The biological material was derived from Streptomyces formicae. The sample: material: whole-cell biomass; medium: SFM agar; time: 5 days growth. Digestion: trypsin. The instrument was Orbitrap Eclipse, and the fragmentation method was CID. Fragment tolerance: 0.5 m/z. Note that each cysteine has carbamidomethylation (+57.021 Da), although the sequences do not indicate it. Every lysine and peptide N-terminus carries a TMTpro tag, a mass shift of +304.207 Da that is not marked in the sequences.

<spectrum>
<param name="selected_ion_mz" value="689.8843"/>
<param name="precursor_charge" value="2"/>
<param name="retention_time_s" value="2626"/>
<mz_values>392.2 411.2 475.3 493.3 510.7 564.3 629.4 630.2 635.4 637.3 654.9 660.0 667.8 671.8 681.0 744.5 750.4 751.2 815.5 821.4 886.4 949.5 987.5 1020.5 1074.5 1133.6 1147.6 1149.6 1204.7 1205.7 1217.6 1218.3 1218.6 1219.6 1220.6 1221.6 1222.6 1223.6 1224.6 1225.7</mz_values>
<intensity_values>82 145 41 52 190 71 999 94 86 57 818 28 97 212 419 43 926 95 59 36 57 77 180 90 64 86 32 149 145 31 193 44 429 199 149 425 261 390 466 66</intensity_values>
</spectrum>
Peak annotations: 629.4: y6, 744.5: y7 +D, 815.5: y8 +A, 886.4: y9 +A, 987.5: y10 +T, 392.2: b1 +S, 493.3: b2 +T, 564.3: b3 +A, 635.4: b4 +A, 750.4: b5 +D, 821.4: b6 +A, 949.5: b7 +Q, 1020.5: b8 +A, 1133.6: b9 +I, 1204.7: b10 +A, 475.3: b2-H2O, 681.0: parent-H2O++, 630.2: y6 13C, 751.2: b5 13C, 1205.7: b10 13C
ID: STAADAQAIAR
Chance of being right: 0.99
Modifications: only the fixed ones
Precursor error: +0.3 ppm
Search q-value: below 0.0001
Protein match: ABC-type quaternary amine transporter (KY5_4461c, A0A291QCP8)
Observed mass: 1377.754 Da
Residues whose order the peaks leave open: none